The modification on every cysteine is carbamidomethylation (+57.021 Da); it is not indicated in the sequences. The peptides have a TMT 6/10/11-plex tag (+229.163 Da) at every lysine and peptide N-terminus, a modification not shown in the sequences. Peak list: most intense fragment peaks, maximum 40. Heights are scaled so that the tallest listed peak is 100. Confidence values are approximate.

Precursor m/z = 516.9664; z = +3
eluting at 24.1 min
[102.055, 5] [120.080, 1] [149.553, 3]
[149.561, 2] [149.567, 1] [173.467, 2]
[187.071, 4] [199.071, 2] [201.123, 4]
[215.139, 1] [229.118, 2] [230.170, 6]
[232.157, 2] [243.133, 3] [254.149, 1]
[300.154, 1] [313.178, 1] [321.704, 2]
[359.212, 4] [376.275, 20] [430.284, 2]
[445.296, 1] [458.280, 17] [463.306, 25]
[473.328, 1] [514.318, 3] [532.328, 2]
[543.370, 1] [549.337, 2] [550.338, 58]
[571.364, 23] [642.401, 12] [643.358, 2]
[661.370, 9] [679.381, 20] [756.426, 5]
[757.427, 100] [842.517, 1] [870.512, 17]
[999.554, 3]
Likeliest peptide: EVIADLESSK [99%]
Chemical formula: C62[13C]8H119N13[15N]2O23
Precursor mass error: -2.5 ppm
Intensity explained: 93%
Cleavages seen: 9 of 9
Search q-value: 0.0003
Identified fragments: 102.055 is immonium E, 187.071 is internal AD, 201.123 is internal DL-CO, 215.139 is internal LE-CO, 229.118 is internal DL, 230.170 is whole tag, 232.157 is y2++, 243.133 is internal LE, 300.154 is internal IAD, 359.212 is b1, 376.275 is y1, 430.284 is a2, 445.296 is y2-H2O, 458.280 is b2, 463.306 is y2, 532.328 is y3-H2O, 543.370 is a3, 550.338 is y3, 571.364 is b3, 642.401 is b4, 661.370 is y4-H2O, 679.381 is y4, 757.427 is b5, 842.517 is a6, 870.512 is b6, 999.554 is b7

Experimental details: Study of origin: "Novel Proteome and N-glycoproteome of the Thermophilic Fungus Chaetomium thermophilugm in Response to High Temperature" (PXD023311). In terms of species, the sample is from Thermochaetoides thermophila. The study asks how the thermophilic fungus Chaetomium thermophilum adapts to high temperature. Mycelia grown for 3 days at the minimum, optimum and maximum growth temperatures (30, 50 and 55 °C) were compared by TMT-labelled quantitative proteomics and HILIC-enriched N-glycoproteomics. Sample conditions: strain: CGMCC 3.17990; material: mycelium; medium: CCM medium; time: 3 days growth; temperature: 30, 50 and 55 °C mixed in one TMT set; fraction: 8. The proteins underwent trypsin digestion. Tandem mass spectra were obtained on Q Exactive Plus by means of HCD fragmentation.